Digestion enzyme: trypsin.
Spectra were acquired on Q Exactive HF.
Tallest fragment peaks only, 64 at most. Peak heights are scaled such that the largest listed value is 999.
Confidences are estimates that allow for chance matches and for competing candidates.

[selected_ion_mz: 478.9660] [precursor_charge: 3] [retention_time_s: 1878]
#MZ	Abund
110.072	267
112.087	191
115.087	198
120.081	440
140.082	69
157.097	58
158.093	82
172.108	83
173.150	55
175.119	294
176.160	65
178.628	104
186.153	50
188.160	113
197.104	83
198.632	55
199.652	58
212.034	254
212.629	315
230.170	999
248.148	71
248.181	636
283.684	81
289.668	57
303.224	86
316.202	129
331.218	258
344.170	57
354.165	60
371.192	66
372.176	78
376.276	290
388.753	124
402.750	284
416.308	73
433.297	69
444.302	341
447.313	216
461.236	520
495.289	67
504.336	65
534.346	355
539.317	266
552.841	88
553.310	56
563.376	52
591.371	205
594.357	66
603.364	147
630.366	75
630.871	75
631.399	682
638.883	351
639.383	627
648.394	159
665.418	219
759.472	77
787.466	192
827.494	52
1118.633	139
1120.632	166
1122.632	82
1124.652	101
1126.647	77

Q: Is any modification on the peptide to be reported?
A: Yes, specifically a TMT 6/10/11-plex tag on the N-terminus and a TMT 6/10/11-plex tag on K9.

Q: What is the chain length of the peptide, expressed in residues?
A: 9 residues.

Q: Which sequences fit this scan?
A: (tmt)-TLFGRPSAK(tmt) - confident

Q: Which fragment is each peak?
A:
mz,ion
112.087,imm(R-NH3)
120.081,imm(F)
230.170,cleaved tag
303.224,a1
316.202,y4++
331.218,b1
376.276,y1
402.750,b5++
416.308,a2
444.302,b2
447.313,y2
534.346,y3
552.841,y8++
563.376,a3
591.371,b3
631.399,y4
648.394,b4
787.466,b5-NH3
827.494,y6-NH3

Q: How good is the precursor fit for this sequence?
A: Computed m/z 478.9660, giving +0.1 ppm error.

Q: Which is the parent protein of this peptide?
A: Glutamate-ammonia ligase, glutamine synthetase type III (Synpcc7942_0169, Q31RW8), residues 244 to 252; number of other genes with the same peptide: 1.

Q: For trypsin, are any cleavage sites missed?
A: No site was missed.

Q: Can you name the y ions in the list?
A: y1, y2, y3, y4 and y8.